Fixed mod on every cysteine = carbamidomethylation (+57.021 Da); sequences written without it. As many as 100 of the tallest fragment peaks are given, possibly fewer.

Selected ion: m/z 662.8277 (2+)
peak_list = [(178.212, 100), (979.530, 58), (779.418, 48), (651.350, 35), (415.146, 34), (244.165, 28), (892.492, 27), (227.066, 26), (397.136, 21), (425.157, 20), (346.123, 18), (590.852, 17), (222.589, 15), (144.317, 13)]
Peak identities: 244.165 -> y2 +PK | 651.350 -> y6 | 779.418 -> y7 +Q | 892.492 -> y8 +L | 979.530 -> y9 +S | 346.123 -> b3 +[+42.0106]-SDT | 227.066 -> b2-H2O | 415.146 -> b4-H2O
Matches:
1. [+42.0106]-SDTSLQAHQAPK (confidence 90%)
Mass error: -0.8 ppm | Share of listed intensity explained: 59% | From protein: Protein dpy-30 homolog (LOC113497805, A0A7E5VYD1) | Species: Trichoplusia ni | Precursor neutral mass: 1323.641 Da

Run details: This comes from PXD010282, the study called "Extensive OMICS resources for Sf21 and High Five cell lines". The study's record names Spodoptera frugiperda and Trichoplusia ni. The protein sample was treated with trypsin for digestion. These are deconvoluted peaks, so an ion of higher charge, the precursor included, can appear at its 1+ m/z.